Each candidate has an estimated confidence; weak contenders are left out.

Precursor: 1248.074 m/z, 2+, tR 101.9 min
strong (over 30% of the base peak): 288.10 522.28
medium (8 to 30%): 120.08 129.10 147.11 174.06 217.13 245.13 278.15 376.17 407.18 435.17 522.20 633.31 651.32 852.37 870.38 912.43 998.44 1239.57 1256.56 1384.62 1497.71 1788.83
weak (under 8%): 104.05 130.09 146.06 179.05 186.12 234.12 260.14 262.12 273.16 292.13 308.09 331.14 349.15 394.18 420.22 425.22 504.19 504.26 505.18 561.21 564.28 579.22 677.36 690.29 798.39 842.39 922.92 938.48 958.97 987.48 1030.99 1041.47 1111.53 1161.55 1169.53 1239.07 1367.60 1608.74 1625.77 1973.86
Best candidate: [+42.0106]-MNFSGKYQLQSQENFEPFMK 0.99
Monoisotopic mass: 2494.1297 Da
Intensity explained: 95%
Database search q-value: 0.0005
From protein: Fatty acid-binding protein, liver (Fabp1, P12710)
Residues: 1-20
Measured neutral mass: 2494.133 Da
Peak identities: y1 147.11, y2 278.15, y3 425.22, y4 522.28, y5 651.32, y6 798.39, y7 912.43, y8 1041.47, y9 1169.53, y10 1256.56, y11 1384.62, y12 1497.71, y13 1625.77, y14 1788.83, y15^2 958.97, y16^2 987.48, y17^2 1030.99, y19^2 1161.55, b1 174.06, b2 288.10, b3 435.17, b4 522.20, b5 579.22, b7 870.38, b8 998.44, b9 1111.53, b15^2 922.92, b16 1973.86, y1-18 129.10, y1-17 130.09, y2-18 260.14, y4-18 504.26, y5-18 633.31, y11-17 1367.60, y13-17 1608.74, b4-18 504.19, b4-17 505.18, b5-18 561.21, b6-17 690.29, b7-18 852.37, a1 146.06, a3 407.18, a7 842.39, parent-18^2 1239.07, int GK 186.12, int PF-28 217.13, int NF-28 234.12, int PF 245.13, int NF 262.12, int SGK 273.16, int YQ 292.13, int NFS-18 331.14, int NFS 349.15, int PFM 376.17, int KYQ 420.22, immonium M 104.05, immonium F 120.08

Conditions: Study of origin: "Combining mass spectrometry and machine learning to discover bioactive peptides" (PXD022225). Organism(s): Mus musculus. Conditions of this sample: material: liver; strain: C57BL/KS; genotype: Lepr db/+; health: lean control; time: age 15 weeks. Digestion protocol: none (no protease). Acquired with HCD fragmentation.